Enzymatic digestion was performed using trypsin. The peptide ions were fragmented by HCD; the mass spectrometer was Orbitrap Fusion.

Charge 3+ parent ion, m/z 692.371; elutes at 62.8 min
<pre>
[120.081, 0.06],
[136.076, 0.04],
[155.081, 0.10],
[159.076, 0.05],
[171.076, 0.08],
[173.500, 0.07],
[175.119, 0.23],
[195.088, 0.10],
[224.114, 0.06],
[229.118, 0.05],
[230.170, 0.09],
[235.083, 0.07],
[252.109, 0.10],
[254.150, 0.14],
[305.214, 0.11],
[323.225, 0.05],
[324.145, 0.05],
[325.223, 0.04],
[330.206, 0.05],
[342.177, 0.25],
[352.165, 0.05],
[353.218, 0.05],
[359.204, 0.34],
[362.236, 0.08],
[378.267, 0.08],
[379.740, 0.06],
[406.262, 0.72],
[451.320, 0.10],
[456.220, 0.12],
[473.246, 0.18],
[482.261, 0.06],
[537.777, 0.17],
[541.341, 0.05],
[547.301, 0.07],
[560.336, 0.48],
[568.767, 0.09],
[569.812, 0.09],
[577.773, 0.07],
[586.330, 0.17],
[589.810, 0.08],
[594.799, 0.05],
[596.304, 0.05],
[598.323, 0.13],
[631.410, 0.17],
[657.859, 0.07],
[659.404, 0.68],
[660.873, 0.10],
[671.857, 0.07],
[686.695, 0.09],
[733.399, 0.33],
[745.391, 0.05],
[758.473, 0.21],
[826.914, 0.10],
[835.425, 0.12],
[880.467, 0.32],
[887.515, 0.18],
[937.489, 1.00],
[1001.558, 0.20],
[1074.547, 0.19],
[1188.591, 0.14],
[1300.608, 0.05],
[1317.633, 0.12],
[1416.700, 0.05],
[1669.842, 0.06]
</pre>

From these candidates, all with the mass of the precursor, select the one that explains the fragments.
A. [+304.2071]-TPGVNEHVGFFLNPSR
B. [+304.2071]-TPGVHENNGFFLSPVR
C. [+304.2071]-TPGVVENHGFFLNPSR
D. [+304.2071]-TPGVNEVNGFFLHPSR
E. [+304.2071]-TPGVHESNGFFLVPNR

C

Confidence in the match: very strong
Fragment assignments: 120.08 imm F, 155.08 int(PG), 175.12 y1, 195.09 int(HG), 224.11 int(NH-CO), 229.12 int(VE), 252.11 int(NH), 254.15 int(PGV), 305.21 cleaved tag, 342.18 y3-NH3, 352.17 int(GFF), 353.22 int(PGVV), 359.20 y3, 378.27 a1, 406.26 b1, 456.22 y4-NH3, 473.25 y4, 482.26 int(PGVVE), 537.78 y9++, 560.34 b3, 569.81 b8++, 586.33 y5, 589.81 b9-NH3++, 594.80 y10++, 596.30 int(PGVVEN), 598.32 b9++, 631.41 a4, 659.40 b4, 671.86 b10++, 686.70 parent-NH3+++, 733.40 y6, 745.39 b11++, 758.47 b5, 826.91 y15-NH3++, 835.43 y15++, 880.47 y7, 887.52 b6, 937.49 y8, 1001.56 b7, 1074.55 y9, 1188.59 y10, 1300.61 y11-NH3, 1317.63 y11, 1416.70 y12, 1669.84 y15